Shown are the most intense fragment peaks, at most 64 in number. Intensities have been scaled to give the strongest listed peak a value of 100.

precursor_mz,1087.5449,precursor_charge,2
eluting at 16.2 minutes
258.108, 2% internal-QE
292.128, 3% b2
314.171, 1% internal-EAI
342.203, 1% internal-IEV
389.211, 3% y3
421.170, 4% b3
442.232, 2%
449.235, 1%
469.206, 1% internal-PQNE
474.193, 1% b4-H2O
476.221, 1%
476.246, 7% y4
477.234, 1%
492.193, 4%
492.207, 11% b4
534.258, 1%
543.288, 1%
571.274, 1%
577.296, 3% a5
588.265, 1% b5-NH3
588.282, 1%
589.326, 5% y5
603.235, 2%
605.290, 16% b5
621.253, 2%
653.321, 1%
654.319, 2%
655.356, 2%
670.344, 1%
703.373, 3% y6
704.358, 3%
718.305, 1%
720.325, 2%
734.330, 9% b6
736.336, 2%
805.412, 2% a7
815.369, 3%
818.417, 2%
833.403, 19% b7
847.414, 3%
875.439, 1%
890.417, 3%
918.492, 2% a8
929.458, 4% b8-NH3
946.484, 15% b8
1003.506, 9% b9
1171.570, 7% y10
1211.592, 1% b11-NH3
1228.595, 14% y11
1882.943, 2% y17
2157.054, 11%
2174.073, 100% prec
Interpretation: YQEAIEVLGPQNENLSQNK, probability 90%
Error: +4.7 ppm | Cleavages seen: 12 of 18 | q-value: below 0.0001 | Measured neutral mass: 2173.075 Da | Stretches of unproven order: Y1-Q2, P10-E13, Q17-K19

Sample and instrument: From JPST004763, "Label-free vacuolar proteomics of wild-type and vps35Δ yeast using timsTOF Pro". The biological material was derived from Saccharomyces cerevisiae. The sample: strain: BY4741; material: isolated vacuoles; genotype: vps35 deletion; time: stationary phase. Peptides were produced with trypsin as the protease. Instrument for these spectra: timsTOF Pro.